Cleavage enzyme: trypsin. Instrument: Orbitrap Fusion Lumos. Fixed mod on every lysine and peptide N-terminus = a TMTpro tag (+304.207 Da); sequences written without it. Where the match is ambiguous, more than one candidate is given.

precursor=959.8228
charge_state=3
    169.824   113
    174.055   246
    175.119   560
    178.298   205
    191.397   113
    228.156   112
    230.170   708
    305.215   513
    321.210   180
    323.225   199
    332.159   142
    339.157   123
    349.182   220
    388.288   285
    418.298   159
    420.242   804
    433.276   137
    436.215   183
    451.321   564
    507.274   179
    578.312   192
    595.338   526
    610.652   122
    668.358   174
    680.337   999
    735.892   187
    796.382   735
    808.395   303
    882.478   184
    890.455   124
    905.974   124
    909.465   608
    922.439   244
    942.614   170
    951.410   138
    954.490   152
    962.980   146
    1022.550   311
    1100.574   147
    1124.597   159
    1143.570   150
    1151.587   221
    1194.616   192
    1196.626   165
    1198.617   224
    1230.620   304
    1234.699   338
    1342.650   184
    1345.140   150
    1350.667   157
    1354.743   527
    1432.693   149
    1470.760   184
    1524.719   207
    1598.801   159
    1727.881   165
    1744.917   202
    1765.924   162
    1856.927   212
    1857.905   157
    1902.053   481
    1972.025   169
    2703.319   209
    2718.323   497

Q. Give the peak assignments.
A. 175.12 y1 +R | 349.18 y3 +SS | 436.22 y4 +S | 680.34 y6 +PF | 808.40 y7 +Q | 922.44 y8 +N | 1354.74 y9 +K | 1598.80 y11 +ED | 420.24 b1 +D | 507.27 b2 +S | 578.31 b3 +A | 796.38 b4 +W(diox) | 909.47 b5 +I | 1022.55 b6 +L | 1151.59 b7 +E | 2703.32 b18 | 332.16 y3-NH3 | 305.22 whole tag

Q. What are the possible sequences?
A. DSAW(diox)ILEQEDKNQPFSSSR (probable)

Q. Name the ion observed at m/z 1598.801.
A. Ion: y11. m/z: 1598.801. Corresponds to the last 11 residues (EDKNQPFSSSR), charge 1+.

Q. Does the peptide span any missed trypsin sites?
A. Missed cleavage count: 1; located after K11.

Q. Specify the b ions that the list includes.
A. b1, b2, b3, b4, b5, b6, b7 and b18.